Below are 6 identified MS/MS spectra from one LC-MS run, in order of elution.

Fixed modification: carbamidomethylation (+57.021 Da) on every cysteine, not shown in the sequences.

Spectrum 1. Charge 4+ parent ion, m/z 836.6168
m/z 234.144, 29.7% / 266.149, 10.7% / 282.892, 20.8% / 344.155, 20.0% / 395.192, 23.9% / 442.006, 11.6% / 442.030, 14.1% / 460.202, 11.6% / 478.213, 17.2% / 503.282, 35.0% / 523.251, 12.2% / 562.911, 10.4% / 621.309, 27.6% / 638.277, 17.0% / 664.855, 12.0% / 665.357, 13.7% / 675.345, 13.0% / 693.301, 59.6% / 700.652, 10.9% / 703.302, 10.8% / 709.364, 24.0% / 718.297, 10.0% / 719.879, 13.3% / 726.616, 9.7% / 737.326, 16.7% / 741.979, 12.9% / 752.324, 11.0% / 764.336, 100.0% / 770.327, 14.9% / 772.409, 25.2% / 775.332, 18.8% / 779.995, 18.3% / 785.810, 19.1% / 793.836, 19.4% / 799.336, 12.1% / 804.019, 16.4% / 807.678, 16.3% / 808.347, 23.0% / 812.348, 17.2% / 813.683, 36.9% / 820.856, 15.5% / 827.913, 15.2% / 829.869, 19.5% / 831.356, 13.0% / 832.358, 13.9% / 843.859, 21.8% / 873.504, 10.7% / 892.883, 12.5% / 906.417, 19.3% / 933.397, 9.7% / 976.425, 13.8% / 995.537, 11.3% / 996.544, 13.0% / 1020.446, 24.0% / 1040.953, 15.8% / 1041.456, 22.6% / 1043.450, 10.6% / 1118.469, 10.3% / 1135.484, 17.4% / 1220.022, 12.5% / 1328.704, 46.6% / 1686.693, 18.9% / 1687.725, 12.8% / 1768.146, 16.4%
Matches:
  TPSSSSTTYHEHYHAPPAEQDNAAASQEDSK 0.90
Ion assignments: 234.144 [y2+], 478.213 [y4+], 693.301 [y6+], 764.336 [y7+], 906.417 [y9+], 1020.446 [y10+], 1135.484 [y11+], 460.202 [b5+], 808.347 [b14++], 1686.693 [b15+], 843.859 [b15++], 562.911 [b15+++], 976.425 [b18++], 1040.953 [b19++], 775.332 [b21+++], 1118.469 [y11-NH3+], 820.856 [y16-NH3++], 799.336 [b14-H2O++], 832.358 [precursor-NH3++++], 266.149 [int(APP)], 395.192 [int(PPAE)], 523.251 [int(PPAEQ)], 638.277 [int(PPAEQD)], 1041.456 [b19++ 13C]

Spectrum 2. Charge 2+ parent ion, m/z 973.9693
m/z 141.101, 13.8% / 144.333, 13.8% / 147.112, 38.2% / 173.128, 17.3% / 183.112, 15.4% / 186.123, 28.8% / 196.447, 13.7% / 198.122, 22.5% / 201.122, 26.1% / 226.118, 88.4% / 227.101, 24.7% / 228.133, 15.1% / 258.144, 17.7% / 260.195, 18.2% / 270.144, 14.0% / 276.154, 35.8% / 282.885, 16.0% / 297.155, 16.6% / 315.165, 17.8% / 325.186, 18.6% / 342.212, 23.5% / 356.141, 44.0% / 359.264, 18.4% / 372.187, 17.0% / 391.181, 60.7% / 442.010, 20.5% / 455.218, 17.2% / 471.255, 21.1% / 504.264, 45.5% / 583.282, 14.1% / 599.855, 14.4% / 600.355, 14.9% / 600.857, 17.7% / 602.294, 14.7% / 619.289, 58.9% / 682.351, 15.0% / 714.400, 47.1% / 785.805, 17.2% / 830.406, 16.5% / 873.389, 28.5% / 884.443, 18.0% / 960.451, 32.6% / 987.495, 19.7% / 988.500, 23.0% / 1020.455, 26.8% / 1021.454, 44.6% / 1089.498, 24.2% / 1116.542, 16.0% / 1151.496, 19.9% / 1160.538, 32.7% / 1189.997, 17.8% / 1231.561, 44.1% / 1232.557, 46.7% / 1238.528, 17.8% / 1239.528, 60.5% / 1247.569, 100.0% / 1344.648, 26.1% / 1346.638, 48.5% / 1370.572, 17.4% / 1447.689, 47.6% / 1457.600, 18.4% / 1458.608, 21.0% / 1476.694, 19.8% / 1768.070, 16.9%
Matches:
  GGLSGQTVSAENNIDIDEK 0.99
Ion assignments: 147.112 [y1+], 276.154 [y2+], 391.181 [y3+], 504.264 [y4+], 619.289 [y5+], 960.451 [y8+], 1089.498 [y9+], 1160.538 [y10+], 1247.569 [y11+], 1346.638 [y12+], 1447.689 [y13+], 228.133 [b3+], 315.165 [b4+], 372.187 [b5+], 258.144 [y2-H2O+], 297.155 [b4-H2O+], 583.282 [b7-H2O+], 682.351 [b8-H2O+]

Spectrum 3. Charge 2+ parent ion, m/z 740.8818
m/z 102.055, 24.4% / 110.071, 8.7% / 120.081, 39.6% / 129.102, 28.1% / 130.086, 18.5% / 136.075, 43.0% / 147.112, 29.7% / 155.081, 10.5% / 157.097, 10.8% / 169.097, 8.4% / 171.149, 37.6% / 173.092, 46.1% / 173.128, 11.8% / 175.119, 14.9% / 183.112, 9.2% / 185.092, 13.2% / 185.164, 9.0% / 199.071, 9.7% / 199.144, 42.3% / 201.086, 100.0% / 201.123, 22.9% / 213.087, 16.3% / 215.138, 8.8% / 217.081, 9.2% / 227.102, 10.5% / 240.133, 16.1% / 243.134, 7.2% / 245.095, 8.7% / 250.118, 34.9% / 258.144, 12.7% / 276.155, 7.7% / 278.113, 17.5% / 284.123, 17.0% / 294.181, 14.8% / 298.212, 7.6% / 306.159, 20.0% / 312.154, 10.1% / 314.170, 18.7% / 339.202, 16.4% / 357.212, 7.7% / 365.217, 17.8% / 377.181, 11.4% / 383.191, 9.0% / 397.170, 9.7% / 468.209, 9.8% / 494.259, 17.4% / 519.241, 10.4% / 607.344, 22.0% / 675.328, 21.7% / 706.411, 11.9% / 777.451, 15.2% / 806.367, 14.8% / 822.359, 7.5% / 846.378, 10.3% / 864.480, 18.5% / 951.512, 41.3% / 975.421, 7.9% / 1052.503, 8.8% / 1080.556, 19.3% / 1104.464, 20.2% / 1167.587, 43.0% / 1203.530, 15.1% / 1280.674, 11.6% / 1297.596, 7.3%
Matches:
  AELSESSAVLEAFK 0.99
Ion assignments: 147.112 [y1+], 294.181 [y2+], 365.217 [y3+], 494.259 [y4+], 607.344 [y5+], 706.411 [y6+], 777.451 [y7+], 864.480 [y8+], 951.512 [y9+], 1080.556 [y10+], 1167.587 [y11+], 1280.674 [y12+], 201.086 [b2+], 314.170 [b3+], 129.102 [y1-H2O+], 130.086 [y1-NH3+], 383.191 [b4-H2O+], 173.092 [a2+], 173.128 [int(LS-CO)], 183.112 [int(LS-H2O)], 199.071 [int(SE-H2O)], 201.123 [int(LS)], 215.138 [int(EL-CO)], 217.081 [int(SE)], 240.133 [int(SAV-H2O)], 243.134 [int(EL)], 258.144 [int(SAV)], 102.055 [immonium E], 120.081 [immonium F]
Probably mixed in: VVVSAPSPDAPM[Oxidation]FVMGVNEEK (3+, m/z 740.36): 199.144 [b2+], 276.155 [y2+], 298.212 [b3+], 519.241 [y4+], 675.328 [y6+], 806.367 [y7+], 1052.503 [y9+]

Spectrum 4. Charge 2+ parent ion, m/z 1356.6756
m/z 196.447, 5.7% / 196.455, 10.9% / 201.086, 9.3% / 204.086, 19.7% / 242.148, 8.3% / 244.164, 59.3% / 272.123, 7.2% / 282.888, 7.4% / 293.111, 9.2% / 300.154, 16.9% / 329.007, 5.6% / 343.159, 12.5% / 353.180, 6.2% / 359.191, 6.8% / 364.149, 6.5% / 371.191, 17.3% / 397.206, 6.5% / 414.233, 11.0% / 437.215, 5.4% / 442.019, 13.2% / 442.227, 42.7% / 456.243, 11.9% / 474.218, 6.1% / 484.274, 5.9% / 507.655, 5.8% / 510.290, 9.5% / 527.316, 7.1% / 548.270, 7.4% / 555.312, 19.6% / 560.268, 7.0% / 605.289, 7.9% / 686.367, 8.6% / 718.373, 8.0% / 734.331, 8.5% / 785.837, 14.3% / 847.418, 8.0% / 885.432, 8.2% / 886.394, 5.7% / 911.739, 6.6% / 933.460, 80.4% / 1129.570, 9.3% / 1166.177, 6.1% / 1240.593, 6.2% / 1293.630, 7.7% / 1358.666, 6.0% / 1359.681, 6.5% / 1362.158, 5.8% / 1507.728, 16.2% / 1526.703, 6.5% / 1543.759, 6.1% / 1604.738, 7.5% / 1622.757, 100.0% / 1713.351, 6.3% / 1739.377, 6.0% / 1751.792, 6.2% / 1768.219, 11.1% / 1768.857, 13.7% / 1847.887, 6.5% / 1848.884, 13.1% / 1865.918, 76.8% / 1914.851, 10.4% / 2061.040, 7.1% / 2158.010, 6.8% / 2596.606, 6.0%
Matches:
  AEVAAIYEPPQNATQNSLELVDDPK 0.99
Ion assignments: 244.164 [y2+], 359.191 [y3+], 474.218 [y4+], 686.367 [y6+], 1129.570 [y10+], 1358.666 [y12+], 1543.759 [y14+], 1768.857 [y16+], 1865.918 [y17+], 933.460 [y17++], 2158.010 [y19+], 201.086 [b2+], 300.154 [b3+], 371.191 [b4+], 442.227 [b5+], 555.312 [b6+], 718.373 [b7+], 847.418 [b8+], 1240.593 [y11-NH3+], 1847.887 [y17-H2O+], 1848.884 [y17-NH3+], 353.180 [b4-H2O+], 414.233 [a5+], 527.316 [a6+], 242.148 [int(VAA)], 293.111 [int(YE)], 437.215 [int(PPQN)]

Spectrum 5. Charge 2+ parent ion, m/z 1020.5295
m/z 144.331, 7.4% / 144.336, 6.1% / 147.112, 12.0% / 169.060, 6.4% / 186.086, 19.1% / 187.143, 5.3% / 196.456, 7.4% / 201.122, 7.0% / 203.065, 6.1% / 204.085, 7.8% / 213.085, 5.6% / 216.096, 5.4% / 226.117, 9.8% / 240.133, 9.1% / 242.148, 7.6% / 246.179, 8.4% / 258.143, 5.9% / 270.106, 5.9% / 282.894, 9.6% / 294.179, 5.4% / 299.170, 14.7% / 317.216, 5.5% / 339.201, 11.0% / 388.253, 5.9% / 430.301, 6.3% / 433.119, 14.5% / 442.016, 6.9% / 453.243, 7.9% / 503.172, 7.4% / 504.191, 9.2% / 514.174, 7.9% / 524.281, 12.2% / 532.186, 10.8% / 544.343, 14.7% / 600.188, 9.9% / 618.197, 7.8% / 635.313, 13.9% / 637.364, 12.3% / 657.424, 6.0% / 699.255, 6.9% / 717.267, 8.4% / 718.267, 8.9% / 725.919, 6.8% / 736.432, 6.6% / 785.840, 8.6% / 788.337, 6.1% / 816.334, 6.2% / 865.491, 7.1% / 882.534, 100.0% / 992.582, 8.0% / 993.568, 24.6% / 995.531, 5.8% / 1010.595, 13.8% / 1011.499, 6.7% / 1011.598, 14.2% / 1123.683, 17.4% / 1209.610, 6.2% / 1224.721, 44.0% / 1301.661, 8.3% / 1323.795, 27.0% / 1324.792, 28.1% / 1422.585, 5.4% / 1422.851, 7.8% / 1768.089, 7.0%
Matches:
  GQSDDDVVTLQPQINALVK 0.99
Ion assignments: 147.112 [y1+], 246.179 [y2+], 430.301 [y4+], 544.343 [y5+], 657.424 [y6+], 882.534 [y8+], 1010.595 [y9+], 1123.683 [y10+], 1224.721 [y11+], 1323.795 [y12+], 1422.851 [y13+], 186.086 [b2+], 503.172 [b5+], 618.197 [b6+], 717.267 [b7+], 816.334 [b8+], 993.568 [y9-NH3+], 169.060 [b2-NH3+], 600.188 [b6-H2O+], 699.255 [b7-H2O+], 788.337 [a8+], 201.122 [int(VT)], 203.065 [int(SD)], 216.096 [int(QS)], 226.117 [int(QP)], 242.148 [int(LQ)], 299.170 [int(INA)], 339.201 [int(LQP)], 433.119 [int(SDDD)], 453.243 [int(PQIN)], 524.281 [int(PQINA)], 637.364 [int(PQINAL)], 1011.598 [y9+ 13C], 1324.792 [y12+ 13C]

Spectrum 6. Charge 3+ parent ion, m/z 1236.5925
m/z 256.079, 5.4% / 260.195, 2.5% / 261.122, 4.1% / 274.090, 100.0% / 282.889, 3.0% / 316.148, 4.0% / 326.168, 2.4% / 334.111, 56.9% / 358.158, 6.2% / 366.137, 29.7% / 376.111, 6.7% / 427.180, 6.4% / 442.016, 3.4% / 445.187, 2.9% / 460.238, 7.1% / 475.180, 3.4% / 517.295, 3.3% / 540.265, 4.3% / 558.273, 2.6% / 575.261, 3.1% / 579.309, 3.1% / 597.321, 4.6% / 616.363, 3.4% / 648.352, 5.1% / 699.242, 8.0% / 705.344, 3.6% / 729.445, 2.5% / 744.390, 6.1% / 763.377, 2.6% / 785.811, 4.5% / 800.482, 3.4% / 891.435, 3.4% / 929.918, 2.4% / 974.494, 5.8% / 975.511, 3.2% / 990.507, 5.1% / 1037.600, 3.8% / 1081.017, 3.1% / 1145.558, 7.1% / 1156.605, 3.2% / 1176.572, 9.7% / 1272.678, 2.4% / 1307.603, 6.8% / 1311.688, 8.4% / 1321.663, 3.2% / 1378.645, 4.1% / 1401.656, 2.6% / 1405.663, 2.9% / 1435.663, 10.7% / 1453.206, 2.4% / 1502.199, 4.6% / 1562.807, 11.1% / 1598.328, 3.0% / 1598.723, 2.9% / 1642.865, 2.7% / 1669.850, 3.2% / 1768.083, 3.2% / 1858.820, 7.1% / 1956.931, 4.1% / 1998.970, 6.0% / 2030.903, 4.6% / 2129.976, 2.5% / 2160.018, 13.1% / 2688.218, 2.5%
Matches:
  SLDELFPPTTTVFMVGNPYYGAMGEVQDSSDVIK 0.90
Ion assignments: 260.195 [y2+], 648.352 [y6+], 763.377 [y7+], 891.435 [y8+], 990.507 [y9+], 1176.572 [y11+], 1307.603 [y12+], 1378.645 [y13+], 1435.663 [y14+], 1598.723 [y15+], 929.918 [y17++], 1502.199 [y28++], 316.148 [b3+], 445.187 [b4+], 558.273 [b5+], 705.344 [b6+], 427.180 [b4-H2O+], 540.265 [b5-H2O+]

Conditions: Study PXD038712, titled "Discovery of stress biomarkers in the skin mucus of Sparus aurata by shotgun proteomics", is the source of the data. Sample source (organism): Sparus aurata. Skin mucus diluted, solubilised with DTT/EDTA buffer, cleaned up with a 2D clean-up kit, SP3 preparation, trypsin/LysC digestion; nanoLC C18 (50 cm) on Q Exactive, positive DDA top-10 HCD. Conditions of this sample: material: skin mucus; treatment: hypoxia. Digested with trypsin. The instrument in this experiment was Q Exactive.